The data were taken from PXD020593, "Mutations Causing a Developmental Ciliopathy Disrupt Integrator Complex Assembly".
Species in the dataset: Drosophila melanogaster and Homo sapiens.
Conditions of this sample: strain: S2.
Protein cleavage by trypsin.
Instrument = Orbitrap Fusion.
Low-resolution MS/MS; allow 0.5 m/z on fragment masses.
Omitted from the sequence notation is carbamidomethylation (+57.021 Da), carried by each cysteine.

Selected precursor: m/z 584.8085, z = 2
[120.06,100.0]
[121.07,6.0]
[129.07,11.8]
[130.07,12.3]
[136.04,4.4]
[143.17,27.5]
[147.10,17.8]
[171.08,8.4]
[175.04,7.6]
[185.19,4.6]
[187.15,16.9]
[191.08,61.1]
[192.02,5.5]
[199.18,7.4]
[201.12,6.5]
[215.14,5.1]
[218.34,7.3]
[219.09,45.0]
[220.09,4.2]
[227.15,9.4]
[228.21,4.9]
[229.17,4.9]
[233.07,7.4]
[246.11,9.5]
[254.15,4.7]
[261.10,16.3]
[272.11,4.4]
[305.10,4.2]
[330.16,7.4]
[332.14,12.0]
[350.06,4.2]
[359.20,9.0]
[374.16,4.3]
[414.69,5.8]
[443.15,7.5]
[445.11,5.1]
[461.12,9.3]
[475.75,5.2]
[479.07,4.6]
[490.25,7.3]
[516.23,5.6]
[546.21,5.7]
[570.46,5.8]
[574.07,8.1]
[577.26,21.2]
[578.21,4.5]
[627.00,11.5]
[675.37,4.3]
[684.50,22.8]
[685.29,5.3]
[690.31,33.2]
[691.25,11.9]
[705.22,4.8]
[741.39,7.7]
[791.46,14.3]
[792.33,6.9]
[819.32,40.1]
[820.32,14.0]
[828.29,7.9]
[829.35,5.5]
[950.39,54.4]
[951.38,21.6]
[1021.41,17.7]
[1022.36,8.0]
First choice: FAMELSMLVK - 0.99
Molecular formula: C53H89N11O14S2; Calculated monoisotopic mass: 1167.6032 Da; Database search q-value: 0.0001; Protein match: Cleavage stimulation factor subunit 1 (CstF50, Q9V9V0); Position in protein: 34-43
Explained peaks: 191.08: a2+; 950.39: y8+; 219.09: b2+; 819.32: y7+; 690.31: y6+; 951.38: y8+ M+1; 577.26: y5+; 147.10: y1+; 1021.41: y9+; 820.32: y7+ M+1; 130.07: y1-NH3+; 332.14: b3-H2O+; 691.25: y6+ M+1; 129.07: y1-H2O+; 246.11: y2+; 461.12: b4-H2O+; 359.20: y3+; 490.25: y4+; 201.12: b2-H2O+; 475.75: y8++; 479.07: b4+; 578.21: y5+ M+1; 350.06: b3+